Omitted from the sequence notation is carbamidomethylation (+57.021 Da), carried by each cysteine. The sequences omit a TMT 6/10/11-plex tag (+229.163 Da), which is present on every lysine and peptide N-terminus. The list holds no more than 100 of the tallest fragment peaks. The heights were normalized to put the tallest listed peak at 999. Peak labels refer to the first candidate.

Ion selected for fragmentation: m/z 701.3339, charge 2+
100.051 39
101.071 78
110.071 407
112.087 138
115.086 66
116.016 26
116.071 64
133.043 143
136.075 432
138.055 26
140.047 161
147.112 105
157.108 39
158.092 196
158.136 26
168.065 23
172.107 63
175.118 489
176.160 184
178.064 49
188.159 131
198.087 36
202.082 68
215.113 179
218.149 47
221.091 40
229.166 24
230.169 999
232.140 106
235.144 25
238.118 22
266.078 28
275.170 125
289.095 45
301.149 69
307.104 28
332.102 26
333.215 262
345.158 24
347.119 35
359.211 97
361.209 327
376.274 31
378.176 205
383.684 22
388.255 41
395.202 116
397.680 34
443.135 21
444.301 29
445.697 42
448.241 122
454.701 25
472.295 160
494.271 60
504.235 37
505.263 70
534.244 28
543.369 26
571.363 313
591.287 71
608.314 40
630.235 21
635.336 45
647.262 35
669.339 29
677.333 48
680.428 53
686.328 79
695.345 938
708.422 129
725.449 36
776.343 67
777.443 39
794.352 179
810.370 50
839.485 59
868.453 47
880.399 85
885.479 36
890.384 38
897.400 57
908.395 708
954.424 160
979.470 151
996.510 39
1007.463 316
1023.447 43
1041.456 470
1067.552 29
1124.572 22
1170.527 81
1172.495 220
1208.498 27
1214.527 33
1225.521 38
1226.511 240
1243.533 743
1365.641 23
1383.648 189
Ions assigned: y(1) +R (175.118), y(2) +G (232.140), y(3) +Y (395.202), y(4) +V (494.271), y(5) +N (608.314), y(6) +S (695.345), y(7) +D (810.370), y(8) +S (897.400), y(9) +G (954.424), y(10) +S (1041.456), b(1) +M (361.209), b(2) +S (448.241), b(3) +G (505.263), b(6) +SDS (794.352), b(7) +N (908.395), b(8) +V (1007.463), b(9) +Y (1170.527), y(1)-H2O (157.108), y(1)-NH3 (158.092), y(2)-NH3 (215.113), y(3)-NH3 (378.176), y(5)-NH3 (591.287), y(6)-H2O (677.333), y(10)-H2O (1023.447), b(6)-H2O (776.343), b(7)-H2O (890.384), a(1) (333.215), a(7) (880.399), a(8) (979.470), int. SN (202.082), int. YG (221.091), int. SNV (301.149), int. SGSD (347.119), R-NH3 immonium (112.087), Y immonium (136.075), intact tag (230.169)
Sequence: MSGSDSNVYGR, confident
Molecular formula: C54[13C]4H93N16[15N]O21S
Mass error: -1.8 ppm
Intensity explained: 59%
Bonds covered: 10 of 10
Specificity: one end was not made by the enzyme
Stretches of unproven order: none

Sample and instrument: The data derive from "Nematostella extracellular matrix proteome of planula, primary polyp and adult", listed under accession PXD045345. The sample was obtained from Nematostella vectensis. Sample conditions: material: decellularized mesoglea (extracellular matrix). Protease used: trypsin. The data come from Q Exactive.